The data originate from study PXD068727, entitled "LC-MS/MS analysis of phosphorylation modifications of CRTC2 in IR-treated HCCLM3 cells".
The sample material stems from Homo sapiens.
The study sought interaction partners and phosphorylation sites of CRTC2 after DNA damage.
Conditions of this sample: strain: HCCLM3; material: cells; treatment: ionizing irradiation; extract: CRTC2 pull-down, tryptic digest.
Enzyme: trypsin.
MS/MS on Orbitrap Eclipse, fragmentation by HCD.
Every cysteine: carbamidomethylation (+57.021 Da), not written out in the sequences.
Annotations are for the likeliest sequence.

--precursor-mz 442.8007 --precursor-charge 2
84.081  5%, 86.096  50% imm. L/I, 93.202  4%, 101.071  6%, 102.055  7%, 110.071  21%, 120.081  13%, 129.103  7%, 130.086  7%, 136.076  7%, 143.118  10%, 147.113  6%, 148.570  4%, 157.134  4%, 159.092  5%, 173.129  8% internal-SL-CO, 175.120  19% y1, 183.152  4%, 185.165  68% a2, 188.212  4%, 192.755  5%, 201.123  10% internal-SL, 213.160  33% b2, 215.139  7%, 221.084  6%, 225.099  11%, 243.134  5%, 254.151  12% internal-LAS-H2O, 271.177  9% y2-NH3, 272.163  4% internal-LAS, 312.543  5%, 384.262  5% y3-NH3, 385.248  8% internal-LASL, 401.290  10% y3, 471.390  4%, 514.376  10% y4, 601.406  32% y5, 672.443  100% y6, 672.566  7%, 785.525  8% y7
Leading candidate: VLASLIIR (99%)
PTMs: none; Elemental formula: C41H77N11O10; Precursor mass error: +1.5 ppm; Intensity explained: 70%; Bonds covered: 6 of 7; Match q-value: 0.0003; Source protein: DNA repair protein RAD50 (RAD50, Q92878); Position in protein: 1207-1214; Taxon: Homo sapiens; Precursor neutral mass: 883.587 Da; Order not shown by the fragments: none